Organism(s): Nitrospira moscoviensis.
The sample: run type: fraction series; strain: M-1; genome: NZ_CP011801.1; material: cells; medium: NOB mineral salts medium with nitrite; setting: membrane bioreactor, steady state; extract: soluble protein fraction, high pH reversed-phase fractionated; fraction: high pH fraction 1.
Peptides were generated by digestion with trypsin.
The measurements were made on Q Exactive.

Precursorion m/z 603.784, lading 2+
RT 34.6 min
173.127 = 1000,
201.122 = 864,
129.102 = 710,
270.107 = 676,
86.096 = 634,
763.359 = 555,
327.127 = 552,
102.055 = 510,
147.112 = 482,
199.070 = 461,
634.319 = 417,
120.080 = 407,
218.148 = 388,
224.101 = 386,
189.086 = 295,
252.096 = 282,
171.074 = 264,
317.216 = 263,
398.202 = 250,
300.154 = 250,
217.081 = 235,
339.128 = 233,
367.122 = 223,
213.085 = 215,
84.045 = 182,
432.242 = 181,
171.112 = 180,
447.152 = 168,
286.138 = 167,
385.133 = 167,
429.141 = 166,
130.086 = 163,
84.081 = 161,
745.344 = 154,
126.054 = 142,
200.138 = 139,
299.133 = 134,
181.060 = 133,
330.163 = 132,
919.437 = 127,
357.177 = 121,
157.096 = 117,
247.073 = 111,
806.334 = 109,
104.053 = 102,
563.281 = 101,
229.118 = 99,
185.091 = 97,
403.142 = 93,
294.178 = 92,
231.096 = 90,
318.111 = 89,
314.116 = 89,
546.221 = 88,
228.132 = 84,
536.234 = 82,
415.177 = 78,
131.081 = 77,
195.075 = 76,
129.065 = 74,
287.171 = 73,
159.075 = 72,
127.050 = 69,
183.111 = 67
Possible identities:
1. ESAGVEAMDVAK: 99%
Chemical formula: C49H83N13O20S | Calculated mass: 1205.5598 Da | Intensity explained: 61% | Bond coverage: 8 of 11 | From protein: Glycine dehydrogenase (decarboxylating) (gcvP, A0A0K2G6R6) | Residues: 825-836 | Protein's organism: Nitrospira moscoviensis | Measured neutral mass: 1205.553 Da | Residues the ladder does not order: E1-S2, A3-V5
Assignments: 201.122 y2-NH3+; 129.102 y1-H2O+; 270.107 b3-H2O+; 763.359 y7+; 327.127 b4-H2O+; 102.055 a1+; 147.112 y1+; 199.070 b2-H2O+; 634.319 y6+; 218.148 y2+; 189.086 a2+; 317.216 y3+; 300.154 internal VEA; 217.081 b2+; 84.045 immonium E-H2O; 432.242 y4+; 171.112 internal VA; 447.152 internal EAMD; 286.138 internal GVE; 130.086 y1-NH3+; 84.081 immonium K-NH3; 745.344 y7-H2O+; 200.138 y2-H2O+; 357.177 internal AGVE; 157.096 internal GV; 247.073 internal MD; 104.053 immonium M; 563.281 y5+; 229.118 internal VE; 318.111 internal AMD; 228.132 internal AGV; 131.081 internal SA-CO; 129.065 internal AG; 159.075 internal SA